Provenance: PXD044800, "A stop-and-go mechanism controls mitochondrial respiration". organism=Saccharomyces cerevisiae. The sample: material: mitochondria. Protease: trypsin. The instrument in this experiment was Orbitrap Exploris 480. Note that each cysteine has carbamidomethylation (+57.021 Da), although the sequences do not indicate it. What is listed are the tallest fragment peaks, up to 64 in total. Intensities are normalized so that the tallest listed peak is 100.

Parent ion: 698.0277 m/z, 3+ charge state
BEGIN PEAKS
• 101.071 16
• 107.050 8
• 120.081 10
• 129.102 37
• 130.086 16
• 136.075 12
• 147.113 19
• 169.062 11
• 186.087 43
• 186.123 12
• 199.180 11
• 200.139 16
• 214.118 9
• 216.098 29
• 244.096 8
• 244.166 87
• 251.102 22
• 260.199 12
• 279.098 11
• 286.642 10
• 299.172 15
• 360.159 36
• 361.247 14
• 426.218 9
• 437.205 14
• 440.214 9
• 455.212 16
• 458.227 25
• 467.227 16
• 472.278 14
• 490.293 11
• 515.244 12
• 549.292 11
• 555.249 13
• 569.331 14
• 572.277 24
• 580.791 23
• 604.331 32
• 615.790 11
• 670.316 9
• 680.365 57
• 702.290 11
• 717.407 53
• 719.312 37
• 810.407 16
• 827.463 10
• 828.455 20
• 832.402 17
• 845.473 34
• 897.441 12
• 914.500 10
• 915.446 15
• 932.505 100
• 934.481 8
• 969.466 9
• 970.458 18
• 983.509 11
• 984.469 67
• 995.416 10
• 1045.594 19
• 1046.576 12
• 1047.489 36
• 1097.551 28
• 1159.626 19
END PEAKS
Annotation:
Q immonium 101.071
y1-18 129.102
y1-17 130.086
y1 147.113
int(TN) 216.098
y2 260.199
b5^2 286.642
b6^2 360.159
y3 361.247
b8-18^2 458.227
b8^2 467.227
y4-18 472.278
y4 490.293
b9-18^2 515.244
b5-17 555.249
b5 572.277
b10^2 580.791
y5 604.331
b11-17^2 615.790
b6-17 702.290
y6 717.407
b6 719.312
y7-18 827.463
y7-17 828.455
b7 832.402
y7 845.473
y8-18 914.500
b8-18 915.446
y8 932.505
y9 1045.594
b9 1047.489
y10 1159.626
Peptide matches:
1) KSNQNM[+15.9949]LTNLSQLNETLK: near certain
Precursor error: -0.8 ppm | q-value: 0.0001 | Protein: MICOS complex subunit MIC60 (MIC60, P36112) | Location: 177-194 | Protein's organism: Saccharomyces cerevisiae | Observed mass: 2091.061 Da